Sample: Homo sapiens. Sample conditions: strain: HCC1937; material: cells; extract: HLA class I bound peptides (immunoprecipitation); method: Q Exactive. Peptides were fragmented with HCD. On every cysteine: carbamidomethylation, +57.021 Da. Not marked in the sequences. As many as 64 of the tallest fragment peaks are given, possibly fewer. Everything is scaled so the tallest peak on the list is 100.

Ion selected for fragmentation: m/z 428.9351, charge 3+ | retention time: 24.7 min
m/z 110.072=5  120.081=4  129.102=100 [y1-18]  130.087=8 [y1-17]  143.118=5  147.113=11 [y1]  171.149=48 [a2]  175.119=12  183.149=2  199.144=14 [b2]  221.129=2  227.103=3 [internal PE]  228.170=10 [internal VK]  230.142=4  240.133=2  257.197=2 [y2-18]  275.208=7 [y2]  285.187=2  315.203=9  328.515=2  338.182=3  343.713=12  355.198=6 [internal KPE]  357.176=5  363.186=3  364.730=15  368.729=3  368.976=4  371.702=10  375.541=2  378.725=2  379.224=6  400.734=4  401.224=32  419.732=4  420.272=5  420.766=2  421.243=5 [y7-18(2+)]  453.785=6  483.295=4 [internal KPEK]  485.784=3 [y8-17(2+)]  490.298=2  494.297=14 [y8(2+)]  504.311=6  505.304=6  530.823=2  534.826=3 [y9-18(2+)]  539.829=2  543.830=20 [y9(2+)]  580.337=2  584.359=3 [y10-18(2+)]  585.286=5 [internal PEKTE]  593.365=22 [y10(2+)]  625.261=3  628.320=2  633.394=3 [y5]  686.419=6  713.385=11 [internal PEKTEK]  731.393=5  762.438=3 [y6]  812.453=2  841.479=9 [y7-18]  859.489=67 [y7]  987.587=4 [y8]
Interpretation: VVVKPEKTEKK 0.99
PTMs: none
Elemental formula: C58H105N15O17
Monoisotopic mass: 1283.7813 Da
Bond coverage: 8 of 10
Species: Homo sapiens